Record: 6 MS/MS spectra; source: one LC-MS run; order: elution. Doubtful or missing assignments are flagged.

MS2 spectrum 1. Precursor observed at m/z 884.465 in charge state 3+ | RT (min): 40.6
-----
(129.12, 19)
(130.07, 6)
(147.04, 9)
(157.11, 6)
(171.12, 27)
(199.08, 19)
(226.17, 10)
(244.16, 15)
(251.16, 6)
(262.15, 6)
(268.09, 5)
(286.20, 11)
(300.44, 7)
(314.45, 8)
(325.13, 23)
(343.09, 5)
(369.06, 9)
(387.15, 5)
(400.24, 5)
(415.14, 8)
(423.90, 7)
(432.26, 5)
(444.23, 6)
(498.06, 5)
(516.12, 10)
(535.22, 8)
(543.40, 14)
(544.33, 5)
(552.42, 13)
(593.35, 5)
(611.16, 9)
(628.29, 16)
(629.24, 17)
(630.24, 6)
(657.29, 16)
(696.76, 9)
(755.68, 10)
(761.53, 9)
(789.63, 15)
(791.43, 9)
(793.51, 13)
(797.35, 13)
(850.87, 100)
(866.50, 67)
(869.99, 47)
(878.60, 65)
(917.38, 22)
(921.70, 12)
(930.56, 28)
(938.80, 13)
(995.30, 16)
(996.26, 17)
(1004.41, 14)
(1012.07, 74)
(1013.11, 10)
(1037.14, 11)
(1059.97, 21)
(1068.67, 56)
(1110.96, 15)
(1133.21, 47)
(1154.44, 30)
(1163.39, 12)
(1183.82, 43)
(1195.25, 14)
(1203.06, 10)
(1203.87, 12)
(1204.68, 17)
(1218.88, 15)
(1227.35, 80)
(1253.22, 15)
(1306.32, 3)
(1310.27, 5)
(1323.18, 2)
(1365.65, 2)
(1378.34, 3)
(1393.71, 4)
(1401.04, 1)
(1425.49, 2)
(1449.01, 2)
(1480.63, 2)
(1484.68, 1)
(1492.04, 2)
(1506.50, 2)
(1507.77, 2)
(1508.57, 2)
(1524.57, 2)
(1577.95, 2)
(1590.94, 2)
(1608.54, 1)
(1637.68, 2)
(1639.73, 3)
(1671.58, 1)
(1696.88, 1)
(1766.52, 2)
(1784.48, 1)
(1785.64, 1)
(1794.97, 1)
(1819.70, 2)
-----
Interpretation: TPSTELYKPLRSEGSNFRNVLDK
Confidence: very high
Other candidates: nothing close
Calculated monoisotopic mass: 2650.3715 Da; Intensity explained: 57%; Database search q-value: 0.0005; Observed mass: 2650.373 Da
Explained peaks:
* 147.04 = y1
* 262.15 = y2
* 1365.65 = y12
* 761.53 = y13++
* 866.50 = y15++
* 930.56 = y16++
* 1012.07 = y17++
* 1068.67 = y18++
* 1133.21 = y19++
* 1183.82 = y20++
* 789.63 = y20+++
* 1227.35 = y21++
* 850.87 = y22+++
* 199.08 = b2
* 286.20 = b3
* 387.15 = b4
* 516.12 = b5
* 629.24 = b6
* 1253.22 = b22++
* 129.12 = y1-H2O
* 244.16 = y2-H2O
* 921.70 = y16-H2O++
* 268.09 = b3-H2O
* 369.06 = b4-H2O
* 611.16 = b6-H2O
* 171.12 = a2
* 878.60 = precursor-H2O+++
* 630.24 = b6 isotope

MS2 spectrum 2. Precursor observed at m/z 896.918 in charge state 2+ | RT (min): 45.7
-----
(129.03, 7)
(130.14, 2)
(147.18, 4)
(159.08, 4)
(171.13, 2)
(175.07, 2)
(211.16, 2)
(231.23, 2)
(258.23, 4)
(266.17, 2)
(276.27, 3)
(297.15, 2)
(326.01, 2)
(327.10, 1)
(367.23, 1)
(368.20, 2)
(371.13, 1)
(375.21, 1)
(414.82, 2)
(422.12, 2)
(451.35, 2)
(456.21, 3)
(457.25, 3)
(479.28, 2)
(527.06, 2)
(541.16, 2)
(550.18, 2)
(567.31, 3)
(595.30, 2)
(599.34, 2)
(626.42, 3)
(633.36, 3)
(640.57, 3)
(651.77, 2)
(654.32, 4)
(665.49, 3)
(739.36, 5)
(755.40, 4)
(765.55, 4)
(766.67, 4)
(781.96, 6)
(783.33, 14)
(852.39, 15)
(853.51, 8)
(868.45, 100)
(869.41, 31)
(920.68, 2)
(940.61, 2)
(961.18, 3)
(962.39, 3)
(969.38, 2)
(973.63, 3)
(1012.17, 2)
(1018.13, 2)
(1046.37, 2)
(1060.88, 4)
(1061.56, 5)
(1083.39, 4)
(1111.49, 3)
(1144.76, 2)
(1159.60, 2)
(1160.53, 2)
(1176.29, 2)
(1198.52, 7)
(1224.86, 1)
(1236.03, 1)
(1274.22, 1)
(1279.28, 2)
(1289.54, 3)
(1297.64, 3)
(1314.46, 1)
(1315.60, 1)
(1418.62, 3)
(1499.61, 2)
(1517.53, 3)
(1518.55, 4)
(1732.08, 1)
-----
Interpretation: KFGYVDFSSEEEVEK
Confidence: high
Other candidates: nothing close
Calculated monoisotopic mass: 1791.8203 Da; Intensity explained: 11%; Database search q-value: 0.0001; Observed mass: 1791.821 Da
Explained peaks:
* 147.18 = y1
* 375.21 = y3
* 633.36 = y5
* 1083.39 = y9
* 1198.52 = y10
* 1297.64 = y11
* 595.30 = b5
* 1160.53 = b10
* 1289.54 = b11
* 1418.62 = b12
* 129.03 = y1-H2O
* 567.31 = a5

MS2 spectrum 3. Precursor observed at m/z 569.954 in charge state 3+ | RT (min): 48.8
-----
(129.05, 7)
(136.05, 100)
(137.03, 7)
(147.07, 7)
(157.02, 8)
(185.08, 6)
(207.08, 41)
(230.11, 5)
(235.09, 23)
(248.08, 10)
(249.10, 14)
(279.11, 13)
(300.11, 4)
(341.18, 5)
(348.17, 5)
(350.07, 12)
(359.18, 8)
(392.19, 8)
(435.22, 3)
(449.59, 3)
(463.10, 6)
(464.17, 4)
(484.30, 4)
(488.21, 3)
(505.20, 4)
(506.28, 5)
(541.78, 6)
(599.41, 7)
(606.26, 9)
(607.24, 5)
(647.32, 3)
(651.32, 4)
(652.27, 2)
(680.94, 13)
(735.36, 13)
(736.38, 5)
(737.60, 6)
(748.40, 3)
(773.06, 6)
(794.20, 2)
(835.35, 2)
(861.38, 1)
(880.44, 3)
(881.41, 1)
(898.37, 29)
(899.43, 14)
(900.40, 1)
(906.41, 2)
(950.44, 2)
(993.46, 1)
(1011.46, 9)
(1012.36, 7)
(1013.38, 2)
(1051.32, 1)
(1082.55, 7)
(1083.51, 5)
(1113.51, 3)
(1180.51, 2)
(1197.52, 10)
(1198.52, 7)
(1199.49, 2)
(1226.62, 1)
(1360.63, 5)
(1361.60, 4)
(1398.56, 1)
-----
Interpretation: YALYDALYETKETK
Confidence: very high
Other candidates: nothing close
Calculated monoisotopic mass: 1706.8403 Da; Intensity explained: 73%; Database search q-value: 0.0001; Observed mass: 1706.840 Da
Explained peaks:
* 147.07 = y1
* 248.08 = y2
* 505.20 = y4
* 606.26 = y5
* 735.36 = y6
* 898.37 = y7
* 449.59 = y7++
* 1011.46 = y8
* 506.28 = y8++
* 1082.55 = y9
* 541.78 = y9++
* 1197.52 = y10
* 599.41 = y10++
* 1360.63 = y11
* 680.94 = y11++
* 737.60 = y12++
* 235.09 = b2
* 348.17 = b3
* 129.05 = y1-H2O
* 230.11 = y2-H2O
* 488.21 = y4-NH3
* 880.44 = y7-H2O
* 207.08 = a2
* 359.18 = y3-H2O or y6-H2O++
* 136.05 = immonium Y
* 736.38 = y6 isotope
* 881.41 = y7-H2O isotope
* 899.43 = y7 isotope
* 1012.36 = y8 isotope
* 1083.51 = y9 isotope
* 1198.52 = y10 isotope
* 1361.60 = y11 isotope

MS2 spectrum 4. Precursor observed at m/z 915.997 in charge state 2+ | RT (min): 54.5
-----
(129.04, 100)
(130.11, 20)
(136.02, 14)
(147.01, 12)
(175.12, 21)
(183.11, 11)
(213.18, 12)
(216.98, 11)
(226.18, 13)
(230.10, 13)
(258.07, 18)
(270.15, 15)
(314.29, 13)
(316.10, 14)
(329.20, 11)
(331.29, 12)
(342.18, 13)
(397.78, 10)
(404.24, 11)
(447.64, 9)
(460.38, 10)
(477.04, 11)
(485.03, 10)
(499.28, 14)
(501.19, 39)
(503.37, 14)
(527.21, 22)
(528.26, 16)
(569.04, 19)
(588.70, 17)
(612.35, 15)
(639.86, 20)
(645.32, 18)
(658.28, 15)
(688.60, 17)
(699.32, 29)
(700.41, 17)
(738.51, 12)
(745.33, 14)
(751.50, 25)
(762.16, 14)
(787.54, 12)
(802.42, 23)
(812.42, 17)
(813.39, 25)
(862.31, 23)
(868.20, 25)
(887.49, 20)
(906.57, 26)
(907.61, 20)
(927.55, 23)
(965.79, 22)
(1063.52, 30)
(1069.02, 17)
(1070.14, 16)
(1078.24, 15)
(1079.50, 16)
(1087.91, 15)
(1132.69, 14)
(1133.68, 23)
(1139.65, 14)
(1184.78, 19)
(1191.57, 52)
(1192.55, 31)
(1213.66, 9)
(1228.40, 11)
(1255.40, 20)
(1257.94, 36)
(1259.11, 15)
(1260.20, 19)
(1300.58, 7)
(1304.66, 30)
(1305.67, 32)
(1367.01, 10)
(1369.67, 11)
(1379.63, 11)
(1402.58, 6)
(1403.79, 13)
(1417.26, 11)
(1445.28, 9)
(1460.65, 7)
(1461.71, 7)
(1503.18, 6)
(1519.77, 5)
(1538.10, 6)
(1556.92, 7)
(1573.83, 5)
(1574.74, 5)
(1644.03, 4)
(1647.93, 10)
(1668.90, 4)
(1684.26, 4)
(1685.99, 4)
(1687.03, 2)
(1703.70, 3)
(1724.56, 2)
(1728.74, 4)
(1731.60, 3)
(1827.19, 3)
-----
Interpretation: KELGVITYDIPTPAGEK
Confidence: low
Other candidates: KEIGVITYDIPTPAGEK (low)
Observed mass: 1829.979 Da
Explained peaks (first sequence):
* 147.01 = y1
* 404.24 = y4
* 501.19 = y5
* 699.32 = y7
* 812.42 = y8
* 927.55 = y9
* 1191.57 = y11
* 1304.66 = y12
* 1403.79 = y13
* 1460.65 = y14
* 1573.83 = y15
* 787.54 = y15++
* 258.07 = b2
* 527.21 = b5
* 1132.69 = b10
* 129.04 = y1-H2O
* 316.10 = y3-NH3
* 1556.92 = y15-NH3
* 887.49 = b8-NH3
* 230.10 = a2
* 499.28 = a5
* 612.35 = a6
* 136.02 = immonium Y
* 700.41 = y7 isotope
* 1192.55 = y11 isotope
* 1461.71 = y14 isotope
* 1574.74 = y15 isotope

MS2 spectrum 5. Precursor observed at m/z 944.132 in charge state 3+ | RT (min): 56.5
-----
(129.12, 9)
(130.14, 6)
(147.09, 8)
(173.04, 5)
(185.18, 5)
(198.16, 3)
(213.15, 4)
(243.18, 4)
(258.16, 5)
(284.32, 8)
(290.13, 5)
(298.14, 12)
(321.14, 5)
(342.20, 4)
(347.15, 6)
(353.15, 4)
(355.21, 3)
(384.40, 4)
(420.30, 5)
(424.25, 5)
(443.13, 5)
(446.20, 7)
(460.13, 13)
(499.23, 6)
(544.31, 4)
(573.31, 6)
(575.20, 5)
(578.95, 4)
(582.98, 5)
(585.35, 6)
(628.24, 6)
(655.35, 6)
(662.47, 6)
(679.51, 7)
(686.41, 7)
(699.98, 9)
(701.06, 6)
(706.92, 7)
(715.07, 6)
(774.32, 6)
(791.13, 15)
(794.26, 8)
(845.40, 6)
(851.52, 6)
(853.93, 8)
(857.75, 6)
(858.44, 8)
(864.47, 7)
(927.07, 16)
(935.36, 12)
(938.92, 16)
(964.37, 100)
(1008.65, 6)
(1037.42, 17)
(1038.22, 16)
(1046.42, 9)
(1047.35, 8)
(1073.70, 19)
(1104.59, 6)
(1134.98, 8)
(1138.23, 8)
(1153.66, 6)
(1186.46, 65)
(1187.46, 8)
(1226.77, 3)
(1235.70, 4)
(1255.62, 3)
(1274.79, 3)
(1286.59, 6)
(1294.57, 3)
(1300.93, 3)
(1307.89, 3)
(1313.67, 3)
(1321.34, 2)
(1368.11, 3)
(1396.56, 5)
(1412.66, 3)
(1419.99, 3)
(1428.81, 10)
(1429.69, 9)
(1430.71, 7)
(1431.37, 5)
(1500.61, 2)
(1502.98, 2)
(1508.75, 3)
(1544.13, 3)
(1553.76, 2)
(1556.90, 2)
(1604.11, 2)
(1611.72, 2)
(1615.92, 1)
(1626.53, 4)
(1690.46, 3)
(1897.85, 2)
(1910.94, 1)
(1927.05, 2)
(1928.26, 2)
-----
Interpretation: IGSSDPEAFPDASQPSVGQVARVDVSSK
Confidence: very high
Other candidates: nothing close
Calculated monoisotopic mass: 2829.3781 Da; Intensity explained: 43%; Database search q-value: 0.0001; Observed mass: 2829.374 Da
Explained peaks:
* 147.09 = y1
* 321.14 = y3
* 420.30 = y4
* 573.31 = y11++
* 1428.81 = y14
* 715.07 = y14++
* 1556.90 = y15
* 1927.05 = y19
* 964.37 = y19++
* 1037.42 = y20++
* 1186.46 = y23++
* 791.13 = y23+++
* 258.16 = b3
* 460.13 = b5
* 686.41 = b7
* 1255.62 = b25++
* 129.12 = y1-H2O
* 1313.67 = y13-H2O
* 927.07 = b19-H2O++
* 858.44 = y17++ or y25+++
* 1429.69 = y14 isotope

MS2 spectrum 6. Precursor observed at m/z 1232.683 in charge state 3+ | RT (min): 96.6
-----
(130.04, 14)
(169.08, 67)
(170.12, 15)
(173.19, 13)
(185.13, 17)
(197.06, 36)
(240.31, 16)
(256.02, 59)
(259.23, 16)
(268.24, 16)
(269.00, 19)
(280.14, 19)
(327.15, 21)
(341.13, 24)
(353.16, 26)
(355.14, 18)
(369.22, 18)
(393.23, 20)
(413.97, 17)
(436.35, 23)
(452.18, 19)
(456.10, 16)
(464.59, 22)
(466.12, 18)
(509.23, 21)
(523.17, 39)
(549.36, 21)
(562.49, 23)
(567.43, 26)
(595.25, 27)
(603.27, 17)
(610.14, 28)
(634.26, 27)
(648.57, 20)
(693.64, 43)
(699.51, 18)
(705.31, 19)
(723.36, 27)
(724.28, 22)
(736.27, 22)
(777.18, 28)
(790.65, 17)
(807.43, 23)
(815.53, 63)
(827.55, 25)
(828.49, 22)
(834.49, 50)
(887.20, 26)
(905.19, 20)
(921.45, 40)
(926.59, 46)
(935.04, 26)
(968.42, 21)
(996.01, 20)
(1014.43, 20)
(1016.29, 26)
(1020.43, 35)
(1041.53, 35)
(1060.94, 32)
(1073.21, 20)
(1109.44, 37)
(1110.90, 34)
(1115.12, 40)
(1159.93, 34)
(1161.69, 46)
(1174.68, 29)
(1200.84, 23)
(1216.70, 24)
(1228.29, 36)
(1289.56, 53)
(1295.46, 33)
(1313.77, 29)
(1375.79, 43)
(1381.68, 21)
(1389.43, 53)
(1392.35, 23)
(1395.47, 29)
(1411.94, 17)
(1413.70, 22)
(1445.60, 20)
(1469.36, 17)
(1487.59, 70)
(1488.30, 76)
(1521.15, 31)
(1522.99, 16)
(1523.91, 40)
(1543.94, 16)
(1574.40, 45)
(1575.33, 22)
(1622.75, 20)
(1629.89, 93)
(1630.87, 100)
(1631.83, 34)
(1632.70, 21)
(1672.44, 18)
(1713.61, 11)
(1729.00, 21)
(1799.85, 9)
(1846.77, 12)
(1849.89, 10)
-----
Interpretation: SAPVPVTAPTPAVSVPSPAVAAVPSGVFTDVPISNIRK
Confidence: high
Other candidates: nothing close
Calculated monoisotopic mass: 3695.0298 Da; Intensity explained: 29%; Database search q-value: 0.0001; Observed mass: 3695.027 Da
Explained peaks:
* 827.55 = y7
* 926.59 = y8
* 1041.53 = y9
* 1289.56 = y11
* 1629.89 = y15
* 815.53 = y15++
* 1729.00 = y16
* 1799.85 = y17
* 1161.69 = y23++
* 1487.59 = y30++
* 1522.99 = y31++
* 1622.75 = y33++
* 256.02 = b3
* 355.14 = b4
* 452.18 = b5
* 723.36 = b8
* 921.45 = b10
* 130.04 = y1-NH3
* 634.26 = b7-H2O
* 705.31 = b8-H2O
* 1630.87 = y15 isotope

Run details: Taxon: Xenopus laevis. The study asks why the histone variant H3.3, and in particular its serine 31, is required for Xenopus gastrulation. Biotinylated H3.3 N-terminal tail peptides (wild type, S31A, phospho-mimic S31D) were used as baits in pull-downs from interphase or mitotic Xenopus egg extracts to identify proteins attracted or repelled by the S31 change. Streptavidin beads carrying biotinylated H3.3 tail peptides incubated with interphase or mitotic egg extracts, washed, on-bead trypsin/LysC digestion, C18 StageTip desalting; RSLCnano nanoLC coupled to an Orbitrap Fusion Tribrid; Sequest HF search (Proteome Discoverer). The protease here was trypsin. Ions fragmented via HCD. Expect fragment mass errors of up to 0.5 m/z.